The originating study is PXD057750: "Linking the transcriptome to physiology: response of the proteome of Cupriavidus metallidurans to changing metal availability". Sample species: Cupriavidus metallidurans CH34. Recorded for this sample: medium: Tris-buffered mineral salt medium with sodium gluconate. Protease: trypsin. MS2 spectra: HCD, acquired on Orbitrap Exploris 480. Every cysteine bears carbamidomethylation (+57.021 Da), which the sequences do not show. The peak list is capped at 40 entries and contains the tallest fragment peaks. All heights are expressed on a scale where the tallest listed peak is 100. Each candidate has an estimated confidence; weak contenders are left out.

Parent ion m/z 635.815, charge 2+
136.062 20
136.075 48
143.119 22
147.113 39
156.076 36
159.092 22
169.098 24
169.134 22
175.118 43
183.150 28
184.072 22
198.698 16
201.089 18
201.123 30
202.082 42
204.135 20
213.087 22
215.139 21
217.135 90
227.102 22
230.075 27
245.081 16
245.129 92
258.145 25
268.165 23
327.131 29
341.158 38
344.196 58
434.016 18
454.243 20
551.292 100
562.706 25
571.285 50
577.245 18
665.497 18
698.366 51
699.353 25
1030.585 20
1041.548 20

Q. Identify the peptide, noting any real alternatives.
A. NDPFVFPLGAGH
Certainty: 0.99

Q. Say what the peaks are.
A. y1+ +H = 156.076; y4+ +GAG = 341.158; y5+ +L = 454.243; y6+ +P = 551.292; y7+ +F = 698.366; y10+ +PFV = 1041.548; b2+ +ND = 230.075; b3+ +P = 327.131; a2+ = 202.082; internal-PLG = 268.165; internal-PFV = 344.196